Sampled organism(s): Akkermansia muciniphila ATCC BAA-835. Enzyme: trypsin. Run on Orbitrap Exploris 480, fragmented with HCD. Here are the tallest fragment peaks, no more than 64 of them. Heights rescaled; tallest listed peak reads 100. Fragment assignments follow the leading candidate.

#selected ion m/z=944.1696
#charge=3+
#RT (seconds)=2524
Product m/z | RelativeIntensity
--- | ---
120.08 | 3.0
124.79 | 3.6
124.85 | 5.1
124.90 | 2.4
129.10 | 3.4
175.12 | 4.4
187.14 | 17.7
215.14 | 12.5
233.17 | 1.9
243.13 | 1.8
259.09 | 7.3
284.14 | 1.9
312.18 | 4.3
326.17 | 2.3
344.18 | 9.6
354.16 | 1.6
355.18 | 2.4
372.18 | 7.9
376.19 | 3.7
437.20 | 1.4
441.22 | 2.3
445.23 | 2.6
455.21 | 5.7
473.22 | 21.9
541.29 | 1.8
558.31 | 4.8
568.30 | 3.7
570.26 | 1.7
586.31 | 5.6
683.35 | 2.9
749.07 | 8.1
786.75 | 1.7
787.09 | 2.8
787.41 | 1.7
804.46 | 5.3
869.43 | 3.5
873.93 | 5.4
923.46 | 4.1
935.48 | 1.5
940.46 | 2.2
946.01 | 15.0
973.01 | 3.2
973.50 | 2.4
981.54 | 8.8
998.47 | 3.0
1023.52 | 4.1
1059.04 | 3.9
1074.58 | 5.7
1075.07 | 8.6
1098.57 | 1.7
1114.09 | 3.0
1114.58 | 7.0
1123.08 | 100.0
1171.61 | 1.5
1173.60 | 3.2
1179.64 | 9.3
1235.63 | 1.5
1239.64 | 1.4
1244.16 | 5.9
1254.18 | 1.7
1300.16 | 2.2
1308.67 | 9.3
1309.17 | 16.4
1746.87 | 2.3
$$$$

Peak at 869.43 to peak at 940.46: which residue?
The residue matching the gap of 71.03 is alanine (A), residue mass 71.04.

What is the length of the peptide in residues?
A total of 23 residues.

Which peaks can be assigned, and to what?
175.12 [y1 +R] | 312.18 [y2 +H] | 441.22 [y3 +E] | 570.26 [y4 +E] | 998.47 [y7 +EWL] | 1239.64 [y9 +LK] | 804.46 [y12++ +RLV] | 946.01 [y15++ +PAD] | 1123.08 [y18++ +PWA] | 1179.64 [y19++ +L] | 1244.16 [y20++ +E] | 1308.67 [y21++ +E] | 215.14 [b2 +TL] | 344.18 [b3 +E] | 473.22 [b4 +E] | 586.31 [b5 +L] | 683.35 [b6 +P] | 869.43 [b7 +W] | 940.46 [b8 +A] | 981.54 [b17++] | 1074.58 [b18++ +W] | 1114.09 [y18-H2O++] | 1114.58 [y18-NH3++] | 1235.63 [y20-NH3++] | 1300.16 [y21-NH3++] | 326.17 [b3-H2O] | 455.21 [b4-H2O] | 568.30 [b5-H2O] | 787.41 [b14-H2O++] | 973.01 [b17-NH3++] | 187.14 [a2] | 445.23 [a4] | 558.31 [a5] | 243.13 [int LE] | 259.09 [int EE] | 284.14 [int PW] | 355.18 [int PWA] | 372.18 [int LEE] | 1309.17 [y21++ isotope]

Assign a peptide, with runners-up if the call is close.
TLEELPWAPADRLVLKEWLEEHR (0.99)

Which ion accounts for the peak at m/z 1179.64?
m/z 1179.64 = y19++; the last 19 residues (LPWAPADRLVLKEWLEEHR), charge 2+.

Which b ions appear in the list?
b2, b3, b4, b5, b6, b7, b8, b17 and b18.